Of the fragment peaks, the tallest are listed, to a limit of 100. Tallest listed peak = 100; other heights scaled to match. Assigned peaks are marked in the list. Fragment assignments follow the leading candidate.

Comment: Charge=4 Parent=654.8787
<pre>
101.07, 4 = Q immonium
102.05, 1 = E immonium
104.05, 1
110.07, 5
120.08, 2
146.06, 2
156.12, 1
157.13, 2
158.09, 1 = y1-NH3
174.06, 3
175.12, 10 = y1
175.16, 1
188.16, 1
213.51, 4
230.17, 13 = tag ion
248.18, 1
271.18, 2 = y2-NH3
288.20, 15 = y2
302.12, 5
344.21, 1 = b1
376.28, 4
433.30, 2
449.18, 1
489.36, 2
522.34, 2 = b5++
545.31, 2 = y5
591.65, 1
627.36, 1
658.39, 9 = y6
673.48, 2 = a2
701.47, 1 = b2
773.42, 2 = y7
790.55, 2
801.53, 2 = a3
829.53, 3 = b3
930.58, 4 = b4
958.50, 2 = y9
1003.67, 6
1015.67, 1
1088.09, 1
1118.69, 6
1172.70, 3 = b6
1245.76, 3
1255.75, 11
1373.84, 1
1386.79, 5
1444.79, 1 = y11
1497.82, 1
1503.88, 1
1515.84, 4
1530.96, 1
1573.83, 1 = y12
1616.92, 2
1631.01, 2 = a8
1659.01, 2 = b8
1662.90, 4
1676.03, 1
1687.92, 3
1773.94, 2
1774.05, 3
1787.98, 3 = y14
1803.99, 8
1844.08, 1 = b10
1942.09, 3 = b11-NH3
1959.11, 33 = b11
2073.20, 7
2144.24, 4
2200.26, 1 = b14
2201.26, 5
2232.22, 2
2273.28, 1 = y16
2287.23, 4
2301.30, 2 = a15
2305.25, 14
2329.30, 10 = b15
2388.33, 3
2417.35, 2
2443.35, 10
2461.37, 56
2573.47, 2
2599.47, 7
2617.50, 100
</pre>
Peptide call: [+229.1629]-NK[+229.1629]QTLEK[+229.1629]ENADLAGELR
Reliability: 0.99
Other possibilities: none
Modified residues: a TMT 6/10/11-plex tag on the N-terminus, a TMT 6/10/11-plex tag on K2 and a TMT 6/10/11-plex tag on K7 | Formula: C104[13C]12H197N28[15N]3O36 | Monoisotopic mass: 2615.4851 Da | Share of listed intensity explained: 30% | Backbone bonds with an ion: 13 of 16 | Organism: Homo sapiens | Precursor neutral mass: 2615.486 Da

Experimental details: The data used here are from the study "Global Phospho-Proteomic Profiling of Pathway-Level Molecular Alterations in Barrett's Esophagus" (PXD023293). Origin (species): Homo sapiens. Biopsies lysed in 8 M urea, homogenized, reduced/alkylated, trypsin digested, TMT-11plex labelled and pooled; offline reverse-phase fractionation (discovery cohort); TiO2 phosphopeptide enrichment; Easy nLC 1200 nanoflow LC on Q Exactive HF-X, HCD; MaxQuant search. Recorded for this sample: material: esophageal biopsy; multiplexed: Barrett's esophagus, paired adjacent normal and non-Barrett's control biopsies. Digest: trypsin. Instrument of acquisition: Q Exactive HF-X. Note that fragments of known charge are reported as if singly charged.